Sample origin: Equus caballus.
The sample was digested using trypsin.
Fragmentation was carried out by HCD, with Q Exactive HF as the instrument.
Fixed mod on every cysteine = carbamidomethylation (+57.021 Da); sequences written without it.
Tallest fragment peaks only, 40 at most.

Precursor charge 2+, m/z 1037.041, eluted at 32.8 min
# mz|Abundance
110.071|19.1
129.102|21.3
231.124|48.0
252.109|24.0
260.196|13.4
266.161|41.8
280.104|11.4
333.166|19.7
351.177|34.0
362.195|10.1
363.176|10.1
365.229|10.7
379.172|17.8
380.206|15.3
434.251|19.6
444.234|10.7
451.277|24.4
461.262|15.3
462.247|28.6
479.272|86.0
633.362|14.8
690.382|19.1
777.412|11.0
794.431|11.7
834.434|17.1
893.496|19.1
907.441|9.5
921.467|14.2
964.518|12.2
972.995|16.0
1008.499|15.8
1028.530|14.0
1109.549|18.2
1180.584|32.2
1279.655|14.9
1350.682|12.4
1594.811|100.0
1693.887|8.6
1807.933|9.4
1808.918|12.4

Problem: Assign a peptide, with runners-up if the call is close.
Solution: KHNVPFAVATSSGSGPFELK, 99%

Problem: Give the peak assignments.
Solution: 260.196 = y2, 633.362 = y5, 690.382 = y6, 777.412 = y7, 834.434 = y8, 921.467 = y9, 1008.499 = y10, 1109.549 = y11, 1180.584 = y12, 1279.655 = y13, 1350.682 = y14, 1594.811 = y16, 1693.887 = y17, 1807.933 = y18, 972.995 = y19^2, 266.161 = b2, 380.206 = b3, 479.272 = b4, 794.431 = b7, 893.496 = b8, 907.441 = b18^2, 129.102 = y1-H2O, 362.195 = b3-H2O, 363.176 = b3-NH3, 461.262 = b4-H2O, 462.247 = b4-NH3, 451.277 = a4, 1028.530 = prec-NH3^2, 252.109 = int HN, 351.177 = int HNV, 110.071 = immonium H

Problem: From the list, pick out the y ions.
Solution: y2, y5, y6, y7, y8, y9, y10, y11, y12, y13, y14, y16, y17, y18 and y19.

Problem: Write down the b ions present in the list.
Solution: b2, b3, b4, b7, b8 and b18.

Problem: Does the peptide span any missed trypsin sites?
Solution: 1 in total, after K1.

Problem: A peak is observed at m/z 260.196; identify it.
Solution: m/z 260.196: y2, the last 2 residues (LK), charge 1+.